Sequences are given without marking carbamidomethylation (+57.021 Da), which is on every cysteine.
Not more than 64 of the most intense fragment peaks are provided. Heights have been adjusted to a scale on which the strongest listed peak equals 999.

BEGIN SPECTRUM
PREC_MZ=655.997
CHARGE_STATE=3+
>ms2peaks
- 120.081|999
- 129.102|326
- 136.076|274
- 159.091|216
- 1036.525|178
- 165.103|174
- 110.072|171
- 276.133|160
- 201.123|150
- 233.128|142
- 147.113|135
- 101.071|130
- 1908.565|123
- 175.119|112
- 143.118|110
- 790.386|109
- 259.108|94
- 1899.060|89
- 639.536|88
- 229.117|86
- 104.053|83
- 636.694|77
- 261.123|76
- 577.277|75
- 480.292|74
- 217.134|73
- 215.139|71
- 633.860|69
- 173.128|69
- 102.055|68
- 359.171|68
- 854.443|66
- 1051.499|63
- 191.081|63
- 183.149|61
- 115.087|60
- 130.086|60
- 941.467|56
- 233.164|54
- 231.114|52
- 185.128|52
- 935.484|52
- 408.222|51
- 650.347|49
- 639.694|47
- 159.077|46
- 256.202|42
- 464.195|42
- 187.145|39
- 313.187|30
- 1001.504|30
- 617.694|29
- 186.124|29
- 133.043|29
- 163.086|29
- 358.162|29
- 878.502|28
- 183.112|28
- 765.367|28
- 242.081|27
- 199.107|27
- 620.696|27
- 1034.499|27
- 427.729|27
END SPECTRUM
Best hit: KNLMNLMSPFNVICER
Estimated confidence: very likely
Modifications: only the fixed ones; Chemical formula: C84H140N24O24S3; Calculated mass: 1964.9634 Da; Explained intensity: 27%; Cleavages seen: 5 of 15; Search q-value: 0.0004; Observed mass: 1964.969 Da
Annotated peaks: y1 = 175.12; y3 = 464.20; y4 = 577.28; y6 = 790.39; y8 = 1034.50; PFN internal = 359.17; imm(E) = 102.06; imm(M) = 104.05; imm(F) = 120.08; imm(C(cam)) = 133.04

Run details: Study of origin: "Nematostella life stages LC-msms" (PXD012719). Sample organism: Nematostella vectensis. Cleaved with trypsin. For these measurements the instrument was Q Exactive. Fragment peaks have been charge-reduced to 1+ wherever their charge could be determined.